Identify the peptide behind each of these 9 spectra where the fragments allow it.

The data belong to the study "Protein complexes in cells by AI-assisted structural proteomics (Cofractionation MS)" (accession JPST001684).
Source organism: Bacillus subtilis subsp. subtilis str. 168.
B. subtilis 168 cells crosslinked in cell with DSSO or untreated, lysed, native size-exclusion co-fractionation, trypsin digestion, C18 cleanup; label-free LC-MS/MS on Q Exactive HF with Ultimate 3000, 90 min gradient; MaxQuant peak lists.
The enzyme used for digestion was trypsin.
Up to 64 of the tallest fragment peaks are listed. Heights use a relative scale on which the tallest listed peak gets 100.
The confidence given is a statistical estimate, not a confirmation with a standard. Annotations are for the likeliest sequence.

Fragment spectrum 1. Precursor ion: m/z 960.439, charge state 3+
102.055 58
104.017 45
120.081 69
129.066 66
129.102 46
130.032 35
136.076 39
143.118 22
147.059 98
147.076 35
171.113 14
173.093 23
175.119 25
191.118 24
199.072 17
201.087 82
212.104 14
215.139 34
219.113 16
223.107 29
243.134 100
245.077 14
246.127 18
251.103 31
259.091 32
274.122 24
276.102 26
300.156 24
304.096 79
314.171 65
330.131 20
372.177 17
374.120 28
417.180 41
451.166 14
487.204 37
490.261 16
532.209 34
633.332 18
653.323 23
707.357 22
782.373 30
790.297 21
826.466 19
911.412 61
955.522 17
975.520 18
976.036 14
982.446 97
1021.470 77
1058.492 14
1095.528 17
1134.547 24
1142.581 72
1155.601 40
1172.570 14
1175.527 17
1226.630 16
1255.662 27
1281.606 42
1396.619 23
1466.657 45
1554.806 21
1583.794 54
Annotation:
175.119 → y1 +R
490.261 → y4 +EVS
653.323 → y5 +Y
782.373 → y6 +E
911.412 → y7 +E
982.446 → y8 +A
1095.528 → y9 +I
1281.606 → y11 +GE
1396.619 → y23++
251.103 → b2 +SY
1021.470 → b8
451.166 → b4-H2O
223.107 → a2
300.156 → LGE internal
314.171 → EIA internal
330.131 → AEE internal
102.055 → immonium E
120.081 → immonium F
136.076 → immonium Y
Likeliest peptide: SYMSLYYLDDFSLGEIAEEYEVSR (confidence 90%)
Formula: C130H187N27O45S
Protein's organism: Bacillus subtilis
Order not fixed by the main ion series: M3-L8, D9-L13, G14-E15, E21-S23

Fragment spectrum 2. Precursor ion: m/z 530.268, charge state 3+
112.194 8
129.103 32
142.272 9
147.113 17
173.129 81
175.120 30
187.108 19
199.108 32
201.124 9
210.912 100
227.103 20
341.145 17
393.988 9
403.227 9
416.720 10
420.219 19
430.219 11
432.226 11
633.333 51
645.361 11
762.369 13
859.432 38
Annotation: none
Likeliest peptide: no reliable match

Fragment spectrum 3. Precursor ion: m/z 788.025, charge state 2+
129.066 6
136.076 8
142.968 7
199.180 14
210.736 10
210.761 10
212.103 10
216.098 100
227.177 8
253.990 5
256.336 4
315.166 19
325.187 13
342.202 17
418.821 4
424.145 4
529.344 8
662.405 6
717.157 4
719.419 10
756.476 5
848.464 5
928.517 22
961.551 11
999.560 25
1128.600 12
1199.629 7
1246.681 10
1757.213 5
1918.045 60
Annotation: none
Likeliest peptide: no confident match

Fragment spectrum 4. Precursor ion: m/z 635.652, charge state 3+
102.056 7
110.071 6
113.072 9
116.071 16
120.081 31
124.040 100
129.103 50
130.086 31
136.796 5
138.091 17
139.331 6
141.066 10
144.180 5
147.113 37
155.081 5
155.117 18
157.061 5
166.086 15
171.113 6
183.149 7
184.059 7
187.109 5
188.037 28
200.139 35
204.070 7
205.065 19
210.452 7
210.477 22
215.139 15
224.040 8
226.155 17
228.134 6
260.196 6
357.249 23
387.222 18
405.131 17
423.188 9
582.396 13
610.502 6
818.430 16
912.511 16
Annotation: none
Likeliest peptide: unassigned

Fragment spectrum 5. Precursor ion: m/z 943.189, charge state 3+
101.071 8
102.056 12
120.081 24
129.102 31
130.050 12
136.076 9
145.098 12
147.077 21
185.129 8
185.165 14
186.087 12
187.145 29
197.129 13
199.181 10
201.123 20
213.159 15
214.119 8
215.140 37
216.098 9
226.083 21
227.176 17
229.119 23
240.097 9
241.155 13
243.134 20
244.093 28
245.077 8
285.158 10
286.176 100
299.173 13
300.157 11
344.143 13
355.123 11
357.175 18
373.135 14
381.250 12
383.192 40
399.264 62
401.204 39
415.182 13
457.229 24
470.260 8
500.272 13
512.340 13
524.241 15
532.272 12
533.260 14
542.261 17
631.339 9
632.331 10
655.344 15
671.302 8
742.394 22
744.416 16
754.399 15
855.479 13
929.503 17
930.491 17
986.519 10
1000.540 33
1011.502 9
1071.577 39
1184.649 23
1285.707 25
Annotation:
930.491 → y19++
286.176 → b3 +TAI
399.264 → b4 +L
512.340 → b5 +I
742.394 → b7 +DD
855.479 → b8 +I
1184.649 → b11 +IDT
129.102 → y1-H2O
201.123 → y2-NH3
300.157 → y6-H2O++
381.250 → b4-H2O
145.098 → a2
299.173 → NAL internal
344.143 → IDD internal
401.204 → IDTA internal
457.229 → LIDD internal
102.056 → immonium E
Likeliest peptide: TAILIDDIIDTAGTITLATNALVENGAK (confidence 45%) / anything else (confidence 55%)

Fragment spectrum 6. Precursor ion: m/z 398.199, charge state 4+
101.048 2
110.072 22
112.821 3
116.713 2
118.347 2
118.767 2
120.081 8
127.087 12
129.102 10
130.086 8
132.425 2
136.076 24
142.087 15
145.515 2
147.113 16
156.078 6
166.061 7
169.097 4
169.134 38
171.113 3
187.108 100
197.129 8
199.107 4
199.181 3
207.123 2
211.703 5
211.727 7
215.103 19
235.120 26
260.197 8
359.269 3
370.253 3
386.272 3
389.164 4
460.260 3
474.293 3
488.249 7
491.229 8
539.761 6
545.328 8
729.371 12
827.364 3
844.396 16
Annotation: none
Likeliest peptide: no reliable match

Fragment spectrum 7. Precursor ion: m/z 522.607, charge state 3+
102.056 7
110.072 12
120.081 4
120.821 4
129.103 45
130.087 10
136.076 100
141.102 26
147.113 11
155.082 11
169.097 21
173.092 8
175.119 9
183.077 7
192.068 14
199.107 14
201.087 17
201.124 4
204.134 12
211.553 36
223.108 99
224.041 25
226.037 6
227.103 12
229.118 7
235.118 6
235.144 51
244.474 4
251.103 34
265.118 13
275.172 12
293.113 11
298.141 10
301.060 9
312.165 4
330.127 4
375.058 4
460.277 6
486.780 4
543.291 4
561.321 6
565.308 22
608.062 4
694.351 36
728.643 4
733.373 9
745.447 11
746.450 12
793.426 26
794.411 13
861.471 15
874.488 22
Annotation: none
Likeliest peptide: none found

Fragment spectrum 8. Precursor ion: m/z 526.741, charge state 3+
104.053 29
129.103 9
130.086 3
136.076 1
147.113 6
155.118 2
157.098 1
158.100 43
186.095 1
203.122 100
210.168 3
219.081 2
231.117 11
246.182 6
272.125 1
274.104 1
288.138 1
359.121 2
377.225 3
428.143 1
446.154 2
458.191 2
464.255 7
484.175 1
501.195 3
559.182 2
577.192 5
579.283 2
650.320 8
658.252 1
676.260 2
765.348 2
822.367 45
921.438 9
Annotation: none
Likeliest peptide: no peptide assigned

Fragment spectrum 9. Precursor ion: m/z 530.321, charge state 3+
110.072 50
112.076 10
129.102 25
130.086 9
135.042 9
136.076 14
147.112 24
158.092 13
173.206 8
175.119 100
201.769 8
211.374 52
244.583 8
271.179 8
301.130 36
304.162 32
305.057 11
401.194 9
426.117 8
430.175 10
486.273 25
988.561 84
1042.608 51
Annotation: none
Likeliest peptide: unknown